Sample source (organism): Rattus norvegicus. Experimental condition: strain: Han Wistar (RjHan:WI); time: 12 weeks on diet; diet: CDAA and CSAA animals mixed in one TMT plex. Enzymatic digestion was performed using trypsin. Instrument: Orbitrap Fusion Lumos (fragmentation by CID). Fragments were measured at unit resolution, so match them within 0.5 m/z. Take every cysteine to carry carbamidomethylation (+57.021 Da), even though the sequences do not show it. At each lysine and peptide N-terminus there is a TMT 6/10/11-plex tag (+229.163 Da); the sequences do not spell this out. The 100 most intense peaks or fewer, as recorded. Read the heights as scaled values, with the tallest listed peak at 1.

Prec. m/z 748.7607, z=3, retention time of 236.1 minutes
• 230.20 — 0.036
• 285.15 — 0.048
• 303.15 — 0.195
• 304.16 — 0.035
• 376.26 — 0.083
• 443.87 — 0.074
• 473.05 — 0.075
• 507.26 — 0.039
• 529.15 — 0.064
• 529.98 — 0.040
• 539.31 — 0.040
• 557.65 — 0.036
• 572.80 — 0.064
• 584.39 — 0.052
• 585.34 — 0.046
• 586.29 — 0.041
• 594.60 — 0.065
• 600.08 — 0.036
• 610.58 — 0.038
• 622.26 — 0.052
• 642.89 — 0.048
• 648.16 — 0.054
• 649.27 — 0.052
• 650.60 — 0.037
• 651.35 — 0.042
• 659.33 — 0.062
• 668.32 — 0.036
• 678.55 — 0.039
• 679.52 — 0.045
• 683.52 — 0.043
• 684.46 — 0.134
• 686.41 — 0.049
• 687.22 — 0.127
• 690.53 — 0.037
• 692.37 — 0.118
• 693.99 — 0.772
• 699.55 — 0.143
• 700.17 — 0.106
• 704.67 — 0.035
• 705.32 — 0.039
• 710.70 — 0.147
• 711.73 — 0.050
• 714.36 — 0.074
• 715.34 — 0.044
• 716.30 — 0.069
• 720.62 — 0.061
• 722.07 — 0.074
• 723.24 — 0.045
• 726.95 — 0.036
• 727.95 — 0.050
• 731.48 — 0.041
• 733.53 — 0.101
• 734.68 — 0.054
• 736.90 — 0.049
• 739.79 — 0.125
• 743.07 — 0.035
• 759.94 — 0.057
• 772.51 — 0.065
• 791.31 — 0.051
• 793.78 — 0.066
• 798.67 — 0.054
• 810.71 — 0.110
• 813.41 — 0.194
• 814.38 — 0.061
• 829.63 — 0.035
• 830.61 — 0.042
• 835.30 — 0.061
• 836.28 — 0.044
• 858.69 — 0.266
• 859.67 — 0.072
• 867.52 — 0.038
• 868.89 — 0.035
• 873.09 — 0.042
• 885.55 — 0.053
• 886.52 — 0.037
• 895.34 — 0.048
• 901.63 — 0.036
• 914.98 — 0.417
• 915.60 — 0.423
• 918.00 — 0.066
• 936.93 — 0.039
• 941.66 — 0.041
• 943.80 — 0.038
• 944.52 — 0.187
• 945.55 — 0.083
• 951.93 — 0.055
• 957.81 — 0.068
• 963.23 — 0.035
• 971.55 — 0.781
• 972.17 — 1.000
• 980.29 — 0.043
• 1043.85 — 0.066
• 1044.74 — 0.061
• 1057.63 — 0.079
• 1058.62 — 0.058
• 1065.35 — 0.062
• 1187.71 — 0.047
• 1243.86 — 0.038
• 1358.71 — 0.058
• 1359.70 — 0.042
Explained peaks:
- y2, 303.15
- y8, 1187.71
- b4, 714.36
- b5, 813.41
- b6, 944.52
- b7, 1057.63
- b10, 1358.71
- b11^2, 858.69
- b12^2, 914.98
- b13^2, 971.55
- b14^3, 693.99
- y2-H2O, 285.15
- b4+i, 715.34
- b5+i, 814.38
- b6+i, 945.55
- b7+i, 1058.62
- b10+i, 1359.70
First choice: LIEEVMIGEDKLIHF
Match probability: 0.99
Not ruled out: none in contention
PTMs: only the fixed ones
Precursor mass error: -1.7 ppm
Taxon: Rattus norvegicus
Neutral mass: 2243.260 Da
Cleavage: one end was not made by the enzyme
Residues whose order the peaks leave open: L1-E4, G8-D10